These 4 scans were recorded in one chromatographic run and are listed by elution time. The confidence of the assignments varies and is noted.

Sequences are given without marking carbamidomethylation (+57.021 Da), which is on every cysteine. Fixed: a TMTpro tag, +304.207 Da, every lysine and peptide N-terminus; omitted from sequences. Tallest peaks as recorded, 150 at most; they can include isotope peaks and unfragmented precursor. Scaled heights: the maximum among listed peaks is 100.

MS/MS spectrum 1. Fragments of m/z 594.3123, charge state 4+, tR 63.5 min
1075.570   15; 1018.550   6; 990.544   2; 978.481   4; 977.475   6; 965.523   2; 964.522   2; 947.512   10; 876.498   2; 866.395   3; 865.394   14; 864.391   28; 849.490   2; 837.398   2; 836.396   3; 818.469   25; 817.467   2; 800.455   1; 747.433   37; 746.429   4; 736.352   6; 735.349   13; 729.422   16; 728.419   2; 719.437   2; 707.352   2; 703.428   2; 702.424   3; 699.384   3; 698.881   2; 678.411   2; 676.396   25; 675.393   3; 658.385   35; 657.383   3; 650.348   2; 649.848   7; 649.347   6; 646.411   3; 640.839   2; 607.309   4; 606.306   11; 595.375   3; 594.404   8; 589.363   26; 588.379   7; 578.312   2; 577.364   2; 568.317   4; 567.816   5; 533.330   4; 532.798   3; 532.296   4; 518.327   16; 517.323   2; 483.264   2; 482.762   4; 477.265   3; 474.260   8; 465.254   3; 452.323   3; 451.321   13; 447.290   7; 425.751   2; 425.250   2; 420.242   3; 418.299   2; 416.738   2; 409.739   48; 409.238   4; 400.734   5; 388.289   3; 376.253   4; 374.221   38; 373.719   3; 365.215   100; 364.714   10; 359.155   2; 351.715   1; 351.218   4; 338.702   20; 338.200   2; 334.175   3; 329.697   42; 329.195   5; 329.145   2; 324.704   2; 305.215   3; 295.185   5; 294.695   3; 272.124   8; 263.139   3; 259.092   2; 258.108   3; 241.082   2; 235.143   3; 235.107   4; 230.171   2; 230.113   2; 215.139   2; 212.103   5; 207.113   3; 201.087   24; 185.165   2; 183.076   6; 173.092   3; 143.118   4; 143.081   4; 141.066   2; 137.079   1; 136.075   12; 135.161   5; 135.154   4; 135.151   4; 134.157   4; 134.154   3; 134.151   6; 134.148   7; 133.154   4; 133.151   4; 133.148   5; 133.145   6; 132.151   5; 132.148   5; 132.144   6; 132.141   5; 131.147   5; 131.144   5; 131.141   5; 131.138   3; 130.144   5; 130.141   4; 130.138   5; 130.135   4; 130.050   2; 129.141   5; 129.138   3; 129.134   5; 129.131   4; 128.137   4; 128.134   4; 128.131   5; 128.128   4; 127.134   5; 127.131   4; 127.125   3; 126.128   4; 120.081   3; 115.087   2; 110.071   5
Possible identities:
  DGEEEIVYAVDFNHK with an M+1 precursor	0.99
Monoisotopic mass: 2372.2145 Da; Share of listed intensity explained: 36%
Annotated peaks:
- 110.071: Imm-H
- 120.081: Imm-F
- 126.128: reporter ion
- 127.125: reporter ion
- 127.131: reporter ion
- 127.134: reporter ion
- 128.128: reporter ion
- 128.131: reporter ion
- 128.134: reporter ion
- 128.137: reporter ion
- 129.131: reporter ion
- 129.134: reporter ion
- 129.138: reporter ion
- 129.141: reporter ion
- 130.135: reporter ion
- 130.138: reporter ion
- 130.141: reporter ion
- 130.144: reporter ion
- 131.138: reporter ion
- 131.141: reporter ion
- 131.144: reporter ion
- 131.147: reporter ion
- 132.141: reporter ion
- 132.144: reporter ion
- 132.148: reporter ion
- 132.151: reporter ion
- 133.145: reporter ion
- 133.148: reporter ion
- 133.151: reporter ion
- 133.154: reporter ion
- 134.148: reporter ion
- 134.151: reporter ion
- 134.154: reporter ion
- 134.157: reporter ion
- 135.151: reporter ion
- 135.154: reporter ion
- 135.161: reporter ion
- 136.075: Imm-Y
- 137.079: Imm-Y+i
- 294.695: y2²⁺
- 305.215: whole tag
- 351.715: y3²⁺
- 416.738: y4-NH3²⁺
- 420.242: b1
- 425.250: y4²⁺
- 425.751: y4²⁺+i
- 451.321: y1
- 452.323: y1+i
- 477.265: b2
- 482.762: y5²⁺
- 483.264: y5²⁺+i
- 532.296: y6²⁺
- 532.798: y6²⁺+i
- 567.816: y7²⁺
- 568.317: y7²⁺+i
- 578.312: a3
- 588.379: y2
- 606.306: b3
- 607.309: b3+i
- 640.839: y8-NH3²⁺
- 649.347: y8²⁺
- 649.848: y8²⁺+i
- 650.348: y8²⁺+2i
- 698.881: y9²⁺
- 699.384: y9²⁺+i
- 702.424: y3
- 703.428: y3+i
- 707.352: a4
- 735.349: b4
- 736.352: b4+i
- 836.396: a5
- 837.398: a5+i
- 849.490: y4
- 864.391: b5
- 865.394: b5+i
- 866.395: b5+2i
- 964.522: y5
- 965.523: y5+i
- 977.475: b6
- 978.481: b6+i

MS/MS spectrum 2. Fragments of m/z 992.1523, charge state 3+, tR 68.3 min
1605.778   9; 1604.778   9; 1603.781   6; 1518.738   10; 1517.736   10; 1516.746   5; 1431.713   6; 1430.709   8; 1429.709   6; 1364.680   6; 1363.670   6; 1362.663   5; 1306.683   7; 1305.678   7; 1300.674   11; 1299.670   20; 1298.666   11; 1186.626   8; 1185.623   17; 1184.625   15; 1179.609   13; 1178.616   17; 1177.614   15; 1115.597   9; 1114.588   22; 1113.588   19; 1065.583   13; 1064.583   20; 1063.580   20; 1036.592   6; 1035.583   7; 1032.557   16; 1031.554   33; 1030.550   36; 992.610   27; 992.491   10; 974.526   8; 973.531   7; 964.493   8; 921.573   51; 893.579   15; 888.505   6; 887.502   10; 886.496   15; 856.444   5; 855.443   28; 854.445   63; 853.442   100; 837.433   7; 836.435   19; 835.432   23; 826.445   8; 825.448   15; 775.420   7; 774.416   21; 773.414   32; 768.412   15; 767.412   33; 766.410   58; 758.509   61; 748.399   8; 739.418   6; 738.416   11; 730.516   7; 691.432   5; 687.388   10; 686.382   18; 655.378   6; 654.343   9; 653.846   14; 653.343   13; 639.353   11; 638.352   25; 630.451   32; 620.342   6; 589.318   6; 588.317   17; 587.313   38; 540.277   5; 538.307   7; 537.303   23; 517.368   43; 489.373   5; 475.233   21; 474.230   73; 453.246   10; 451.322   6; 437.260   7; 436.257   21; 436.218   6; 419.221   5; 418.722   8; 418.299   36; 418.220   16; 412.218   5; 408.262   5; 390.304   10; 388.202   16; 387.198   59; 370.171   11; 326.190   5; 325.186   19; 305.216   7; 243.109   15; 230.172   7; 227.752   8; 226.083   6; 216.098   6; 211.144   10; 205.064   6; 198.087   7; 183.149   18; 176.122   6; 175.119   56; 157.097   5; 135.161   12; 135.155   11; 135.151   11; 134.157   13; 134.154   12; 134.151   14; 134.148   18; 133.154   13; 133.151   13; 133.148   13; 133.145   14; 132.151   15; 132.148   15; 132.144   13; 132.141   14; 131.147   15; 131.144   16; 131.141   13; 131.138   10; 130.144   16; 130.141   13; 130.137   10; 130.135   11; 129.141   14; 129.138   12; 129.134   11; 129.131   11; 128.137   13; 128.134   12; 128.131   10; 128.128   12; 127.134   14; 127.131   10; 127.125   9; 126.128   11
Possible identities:
  MTTQSPLNQSSMNAM[+15.9949]GSLSVLSPDR with an M+2 precursor	0.75
  MTTQSPLNQSSMN[+0.9840]AM[+15.9949]GSLSVLSPDR with an M+1 precursor	0.20
Annotated peaks for the first candidate:
- 126.128: reporter ion
- 127.125: reporter ion
- 127.131: reporter ion
- 127.134: reporter ion
- 128.128: reporter ion
- 128.131: reporter ion
- 128.134: reporter ion
- 128.137: reporter ion
- 129.131: reporter ion
- 129.134: reporter ion
- 129.138: reporter ion
- 129.141: reporter ion
- 130.135: reporter ion
- 130.137: reporter ion
- 130.141: reporter ion
- 130.144: reporter ion
- 131.138: reporter ion
- 131.141: reporter ion
- 131.144: reporter ion
- 131.147: reporter ion
- 132.141: reporter ion
- 132.144: reporter ion
- 132.148: reporter ion
- 132.151: reporter ion
- 133.145: reporter ion
- 133.148: reporter ion
- 133.151: reporter ion
- 133.154: reporter ion
- 134.148: reporter ion
- 134.151: reporter ion
- 134.154: reporter ion
- 134.157: reporter ion
- 135.151: reporter ion
- 135.155: reporter ion
- 135.161: reporter ion
- 175.119: y1
- 176.122: y1+i
- 183.149: int(PL-CO)
- 198.087: int(QS-H2O)
- 205.064: int(M[+15.9949]G)
- 211.144: int(PL)
- 216.098: int(QS)
- 243.109: int(NQ)
- 305.216: whole tag
- 325.186: int(PLN)
- 326.190: int(PLN)+i
- 370.171: y3-NH3
- 387.198: y3
- 388.202: y3+i
- 408.262: a1
- 412.218: int(SPLN)
- 436.257: b1
- 437.260: b1+i
- 453.246: int(PLNQ)
- 474.230: y4
- 475.233: y4+i
- 537.303: b2
- 538.307: b2+i
- 540.277: int(PLNQS)
- 587.313: y5
- 588.317: y5+i
- 589.318: y5+2i
- 620.342: b3-H2O
- 638.352: b3
- 639.353: b3+i
- 686.382: y6
- 687.388: y6+i
- 738.416: a4
- 739.418: a4+i
- 748.399: b4-H2O
- 766.410: b4
- 767.412: b4+i
- 768.412: b4+2i
- 773.414: y7
- 774.416: y7+i
- 775.420: y7+2i
- 825.448: a5
- 826.445: a5+i
- 835.432: b5-H2O
- 836.435: b5-H2O+i
- 837.433: b5-H2O+2i
- 853.442: b5
- 854.445: b5+i
- 855.443: b5+2i
- 856.444: b5+3i
- 886.496: y8
- 887.502: y8+i
- 888.505: y8+2i
- 973.531: y9
- 974.526: y9+i
- 1030.550: y10
- 1031.554: y10+i
- 1032.557: y10+2i
- 1035.583: a7
- 1036.592: a7+i
- 1063.580: b7
- 1064.583: b7+i
- 1065.583: b7+2i
- 1113.588: y11-CH4SO
- 1114.588: y11-CH4SO+i
- 1115.597: y11-CH4SO+2i
- 1177.614: b8
- 1178.616: b8+i
- 1179.609: b8+2i
- 1184.625: y12-CH4SO
- 1185.623: y12-CH4SO+i
- 1186.626: y12-CH4SO+2i
- 1298.666: y13-CH4SO
- 1299.670: y13-CH4SO+i
- 1300.674: y13-CH4SO+2i
- 1305.678: b9
- 1306.683: b9+i
- 1362.663: y13
- 1363.670: y13+i
- 1364.680: y13+2i
- 1429.709: y14-CH4SO
- 1430.709: y14-CH4SO+i
- 1431.713: y14-CH4SO+2i
- 1516.746: y15-CH4SO
- 1603.781: y16-CH4SO
- 1604.778: y16-CH4SO+i
- 1605.778: y16-CH4SO+2i

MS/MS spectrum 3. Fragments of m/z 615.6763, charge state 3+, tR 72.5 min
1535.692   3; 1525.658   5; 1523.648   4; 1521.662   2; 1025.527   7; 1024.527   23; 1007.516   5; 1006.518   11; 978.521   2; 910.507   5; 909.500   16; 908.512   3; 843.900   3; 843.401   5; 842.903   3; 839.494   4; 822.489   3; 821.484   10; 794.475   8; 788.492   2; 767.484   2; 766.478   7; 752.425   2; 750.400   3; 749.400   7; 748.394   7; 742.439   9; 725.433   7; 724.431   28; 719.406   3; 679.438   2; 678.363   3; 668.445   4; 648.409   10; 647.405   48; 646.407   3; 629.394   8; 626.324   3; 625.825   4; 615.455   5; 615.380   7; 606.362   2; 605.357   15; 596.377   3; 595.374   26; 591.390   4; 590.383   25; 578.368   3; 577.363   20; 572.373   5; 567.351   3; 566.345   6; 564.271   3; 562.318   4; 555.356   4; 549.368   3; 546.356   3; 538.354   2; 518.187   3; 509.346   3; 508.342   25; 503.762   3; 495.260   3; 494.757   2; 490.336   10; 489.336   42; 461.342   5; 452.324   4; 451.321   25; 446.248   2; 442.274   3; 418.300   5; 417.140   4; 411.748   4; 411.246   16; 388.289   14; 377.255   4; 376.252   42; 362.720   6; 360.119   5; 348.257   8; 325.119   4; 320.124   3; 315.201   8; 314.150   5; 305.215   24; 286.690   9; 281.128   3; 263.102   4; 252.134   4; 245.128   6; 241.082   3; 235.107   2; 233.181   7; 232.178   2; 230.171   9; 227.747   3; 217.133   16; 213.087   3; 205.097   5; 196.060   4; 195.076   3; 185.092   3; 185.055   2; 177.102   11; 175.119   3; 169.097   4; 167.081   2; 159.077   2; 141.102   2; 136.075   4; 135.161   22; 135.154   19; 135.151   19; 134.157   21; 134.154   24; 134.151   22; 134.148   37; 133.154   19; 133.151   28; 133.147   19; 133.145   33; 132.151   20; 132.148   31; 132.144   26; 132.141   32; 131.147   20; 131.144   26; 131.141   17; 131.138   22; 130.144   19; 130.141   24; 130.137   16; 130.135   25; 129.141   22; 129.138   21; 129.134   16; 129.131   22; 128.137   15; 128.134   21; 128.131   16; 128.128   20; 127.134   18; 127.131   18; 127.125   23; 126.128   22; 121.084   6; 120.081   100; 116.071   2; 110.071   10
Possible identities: unknown

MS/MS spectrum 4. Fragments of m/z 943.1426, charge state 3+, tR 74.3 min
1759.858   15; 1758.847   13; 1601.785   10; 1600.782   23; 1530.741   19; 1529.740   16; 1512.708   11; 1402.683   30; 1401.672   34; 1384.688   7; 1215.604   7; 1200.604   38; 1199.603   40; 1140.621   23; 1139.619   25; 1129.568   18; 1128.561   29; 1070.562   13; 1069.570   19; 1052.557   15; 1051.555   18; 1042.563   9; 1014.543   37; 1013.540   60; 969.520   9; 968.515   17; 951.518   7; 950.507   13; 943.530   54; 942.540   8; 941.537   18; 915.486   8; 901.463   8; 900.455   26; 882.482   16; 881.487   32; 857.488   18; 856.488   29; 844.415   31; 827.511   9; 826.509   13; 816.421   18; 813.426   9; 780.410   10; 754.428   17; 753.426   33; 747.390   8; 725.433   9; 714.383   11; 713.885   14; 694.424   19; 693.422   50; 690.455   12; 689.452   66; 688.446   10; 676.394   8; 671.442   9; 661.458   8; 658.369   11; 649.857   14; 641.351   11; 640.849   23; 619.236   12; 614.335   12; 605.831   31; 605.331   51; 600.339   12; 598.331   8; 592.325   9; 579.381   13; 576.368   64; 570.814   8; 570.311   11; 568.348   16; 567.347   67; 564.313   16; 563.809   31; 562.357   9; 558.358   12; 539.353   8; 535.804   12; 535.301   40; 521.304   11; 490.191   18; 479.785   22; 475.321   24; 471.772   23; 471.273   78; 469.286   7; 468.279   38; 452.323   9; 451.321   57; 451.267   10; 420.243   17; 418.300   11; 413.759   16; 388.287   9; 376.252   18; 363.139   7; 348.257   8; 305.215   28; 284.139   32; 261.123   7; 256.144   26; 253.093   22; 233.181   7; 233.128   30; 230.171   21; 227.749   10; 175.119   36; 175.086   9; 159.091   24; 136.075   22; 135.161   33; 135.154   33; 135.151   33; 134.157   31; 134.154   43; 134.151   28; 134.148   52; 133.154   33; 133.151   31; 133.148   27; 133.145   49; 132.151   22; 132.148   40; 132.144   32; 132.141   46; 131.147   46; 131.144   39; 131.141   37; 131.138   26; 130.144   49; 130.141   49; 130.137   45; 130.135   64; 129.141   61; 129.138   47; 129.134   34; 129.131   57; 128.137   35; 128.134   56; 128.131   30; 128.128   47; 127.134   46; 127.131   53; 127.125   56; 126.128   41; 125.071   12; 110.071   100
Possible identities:
  AVTLHDQGTAQW[+15.9949]ADLSSQFYLR	0.40
Annotated peaks:
- 110.071: Imm-H
- 126.128: reporter ion
- 127.125: reporter ion
- 127.131: reporter ion
- 127.134: reporter ion
- 128.128: reporter ion
- 128.131: reporter ion
- 128.134: reporter ion
- 128.137: reporter ion
- 129.131: reporter ion
- 129.134: reporter ion
- 129.138: reporter ion
- 129.141: reporter ion
- 130.135: reporter ion
- 130.137: reporter ion
- 130.141: reporter ion
- 130.144: reporter ion
- 131.138: reporter ion
- 131.141: reporter ion
- 131.144: reporter ion
- 131.147: reporter ion
- 132.141: reporter ion
- 132.144: reporter ion
- 132.148: reporter ion
- 132.151: reporter ion
- 133.145: reporter ion
- 133.148: reporter ion
- 133.151: reporter ion
- 133.154: reporter ion
- 134.148: reporter ion
- 134.151: reporter ion
- 134.154: reporter ion
- 134.157: reporter ion
- 135.151: reporter ion
- 135.154: reporter ion
- 135.161: reporter ion
- 136.075: Imm-Y
- 159.091: Imm-W
- 175.119: y1
- 253.093: int(HD)
- 305.215: whole tag
- 348.257: a1
- 376.252: b1
- 413.759: b5²⁺
- 451.267: y3
- 471.273: b6²⁺
- 471.772: b6²⁺+i
- 475.321: b2
- 535.301: b7²⁺
- 535.804: b7²⁺+i
- 558.358: b3-H2O
- 563.809: b8²⁺
- 564.313: b8²⁺+i
- 576.368: b3
- 598.331: y4
- 605.331: b9-H2O²⁺
- 605.831: b9-H2O²⁺+i
- 614.335: b9²⁺
- 640.849: b10-H2O²⁺
- 641.351: b10-H2O²⁺+i
- 649.857: b10²⁺
- 661.458: a4
- 671.442: b4-H2O
- 689.452: b4
- 690.455: b4+i
- 713.885: b11²⁺
- 714.383: b11²⁺+i
- 813.426: y6
- 826.509: b5
- 827.511: b5+i
- 900.455: y7
- 901.463: y7+i
- 941.537: b6
- 942.540: b6+i
- 1013.540: y8
- 1014.543: y8+i
- 1128.561: y9
- 1129.568: y9+i
- 1199.603: y10
- 1200.604: y10+i
- 1401.672: y11
- 1402.683: y11+i
- 1512.708: y12-NH3
- 1529.740: y12
- 1530.741: y12+i
- 1600.782: y13
- 1601.785: y13+i
- 1758.847: y15
- 1759.858: y15+i

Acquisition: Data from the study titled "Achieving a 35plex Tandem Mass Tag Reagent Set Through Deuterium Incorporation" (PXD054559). Sampled organism(s): Homo sapiens. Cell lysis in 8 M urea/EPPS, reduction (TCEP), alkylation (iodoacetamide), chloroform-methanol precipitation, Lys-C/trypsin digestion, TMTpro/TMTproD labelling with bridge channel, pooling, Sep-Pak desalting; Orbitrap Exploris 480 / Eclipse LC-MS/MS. Recorded for this sample: material: cells. Enzymatic digestion was performed using trypsin. Precursor fragmentation: HCD.